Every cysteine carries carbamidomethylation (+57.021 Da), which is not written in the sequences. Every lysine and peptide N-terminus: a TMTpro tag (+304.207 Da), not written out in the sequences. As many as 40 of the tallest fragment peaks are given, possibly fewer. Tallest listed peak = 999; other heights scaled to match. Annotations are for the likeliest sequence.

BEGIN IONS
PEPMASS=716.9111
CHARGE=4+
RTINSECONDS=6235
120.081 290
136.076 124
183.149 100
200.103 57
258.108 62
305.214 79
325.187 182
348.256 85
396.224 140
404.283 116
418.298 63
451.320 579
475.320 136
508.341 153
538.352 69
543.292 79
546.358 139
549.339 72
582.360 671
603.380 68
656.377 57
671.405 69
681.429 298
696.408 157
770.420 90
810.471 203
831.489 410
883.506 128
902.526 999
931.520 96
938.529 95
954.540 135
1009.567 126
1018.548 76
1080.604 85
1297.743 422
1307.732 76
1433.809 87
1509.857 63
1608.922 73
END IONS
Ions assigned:
m/z 120.081: imm. F
m/z 200.103: int(AQ)
m/z 258.108: int(QE)
m/z 305.214: intact tag
m/z 325.187: int(PIN)
m/z 396.224: int(APIN)
m/z 404.283: b1
m/z 451.320: y1
m/z 475.320: b2
m/z 543.292: int(PINAF)
m/z 546.358: b3
m/z 582.360: y2
m/z 603.380: b4
m/z 656.377: int(PINAFI)
m/z 681.429: y3
m/z 810.471: y4
m/z 831.489: b6
m/z 902.526: b7
m/z 938.529: y5
m/z 1009.567: y6
m/z 1080.604: y7
m/z 1297.743: b11
m/z 1307.732: y10
Proposed sequence: VAAGDLAPINAFIGGLAAQEVMK
Assignment confidence: almost certain, 99%
PTMs: only the fixed ones
Molecular formula: C117[13C]14H216N28[15N]4O36S
Theoretical neutral mass: 2863.6127 Da
Error: +0.9 ppm
Share of listed intensity explained: 77%
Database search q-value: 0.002
Observed mass: 2863.615 Da
Order not fixed by the main ion series: D5-L6, P8-A11, F12-I13, G14-L16

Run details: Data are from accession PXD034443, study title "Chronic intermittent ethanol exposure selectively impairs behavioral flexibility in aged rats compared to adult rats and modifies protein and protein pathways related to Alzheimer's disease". In terms of species, the sample is from Rattus norvegicus. Conditions of this sample: material: hippocampus; time: aged (70 weeks old at start); tmt mix: ethanol gavage and water gavage rats; fraction: 16. Digestion enzyme: trypsin. Spectra were acquired on Q Exactive HF.